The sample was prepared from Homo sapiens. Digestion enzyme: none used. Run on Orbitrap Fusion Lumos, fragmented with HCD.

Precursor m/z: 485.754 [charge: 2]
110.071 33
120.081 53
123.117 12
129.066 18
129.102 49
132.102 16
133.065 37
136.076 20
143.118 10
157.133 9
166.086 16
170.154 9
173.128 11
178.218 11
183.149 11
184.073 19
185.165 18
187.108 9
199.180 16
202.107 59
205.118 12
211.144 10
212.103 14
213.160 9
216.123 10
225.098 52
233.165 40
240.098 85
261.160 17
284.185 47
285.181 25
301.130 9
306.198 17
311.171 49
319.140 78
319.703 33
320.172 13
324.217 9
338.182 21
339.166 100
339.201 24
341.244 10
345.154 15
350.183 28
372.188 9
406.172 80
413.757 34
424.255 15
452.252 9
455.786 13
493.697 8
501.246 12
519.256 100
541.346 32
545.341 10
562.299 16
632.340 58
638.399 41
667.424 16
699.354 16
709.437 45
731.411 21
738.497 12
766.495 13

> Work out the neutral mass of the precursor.
It is 969.493 Da, since (m/z − 1.00728) × 2 gives that value.

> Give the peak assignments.
y2 +HY at 319.140 | y3 +S at 406.172 | y4 +I at 519.256 | y5 +I at 632.340 | y6 +V at 731.411 | b2 +(-17.03)-QQ at 240.098 | b3 +V at 339.166 | b4 +I at 452.252 | y2-H2O at 301.130 | y4-H2O at 501.246 | a2 at 212.103 | a3 at 311.171 | a4 at 424.255 | internal-ISH-H2O at 320.172 | internal-ISH at 338.182 | imm. H at 110.071 | imm. Y at 136.076

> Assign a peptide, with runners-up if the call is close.
- (-17.03)-QQVIISHY, high, 99%